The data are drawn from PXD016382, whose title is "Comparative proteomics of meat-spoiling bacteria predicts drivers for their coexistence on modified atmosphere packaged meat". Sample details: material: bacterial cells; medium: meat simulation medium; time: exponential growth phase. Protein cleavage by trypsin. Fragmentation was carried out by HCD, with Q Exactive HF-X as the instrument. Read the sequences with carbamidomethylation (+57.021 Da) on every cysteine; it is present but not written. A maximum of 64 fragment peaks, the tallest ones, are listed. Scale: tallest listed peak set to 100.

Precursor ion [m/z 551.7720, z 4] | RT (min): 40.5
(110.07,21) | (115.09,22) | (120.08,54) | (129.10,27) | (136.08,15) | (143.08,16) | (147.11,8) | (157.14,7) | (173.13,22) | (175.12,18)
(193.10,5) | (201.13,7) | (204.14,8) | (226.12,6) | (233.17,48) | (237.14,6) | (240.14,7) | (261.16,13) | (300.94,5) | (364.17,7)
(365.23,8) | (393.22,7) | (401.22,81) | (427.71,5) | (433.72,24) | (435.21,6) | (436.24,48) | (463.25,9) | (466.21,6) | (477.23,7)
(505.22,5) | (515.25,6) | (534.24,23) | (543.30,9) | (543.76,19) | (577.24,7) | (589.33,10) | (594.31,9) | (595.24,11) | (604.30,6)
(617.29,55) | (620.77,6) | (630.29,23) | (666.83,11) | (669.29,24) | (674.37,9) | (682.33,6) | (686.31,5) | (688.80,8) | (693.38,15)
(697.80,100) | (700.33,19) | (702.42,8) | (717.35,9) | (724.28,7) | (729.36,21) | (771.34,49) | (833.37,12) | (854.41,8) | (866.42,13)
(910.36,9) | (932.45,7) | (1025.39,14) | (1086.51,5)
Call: AAEKENGATVFGYHVNDPER
Est. probability: 99%
Other possibilities: none in contention
Modified residues: none
Calculated monoisotopic mass: 2203.0294 Da
Explained intensity: 46%
Backbone bonds with an ion: 12 of 19
From protein: Glucose-1-phosphate thymidylyltransferase (rfbA, A0A2R7ZXY9)
Taxon: Carnobacterium divergens
Ion assignments:
mz,ion
175.12,y_1
401.22,y_3
630.29,y_5
729.36,y_6
866.42,y_7
433.72,y_7^2
515.25,y_8^2
1086.51,y_9
543.76,y_9^2
617.29,y_10^2
666.83,y_11^2
717.35,y_12^2
143.08,b_2
700.33,b_7
682.33,b_7-18
854.41,b_9-18
427.71,b_9-18^2
115.09,a_2
173.13,internal TV-28
201.13,internal TV
237.14,internal HV
466.21,internal HVND
505.22,internal FGYH
110.07,immonium H
120.08,immonium F
136.08,immonium Y
Probably mixed in: IFGPSKDWECACGK/3 at m/z 552.26, with y_1 147.11, y_2 204.14, b_2 261.16, y_3 364.17, y_4 435.21, y_5 595.24, y_6 724.28, y_7 910.36, y_8 1025.39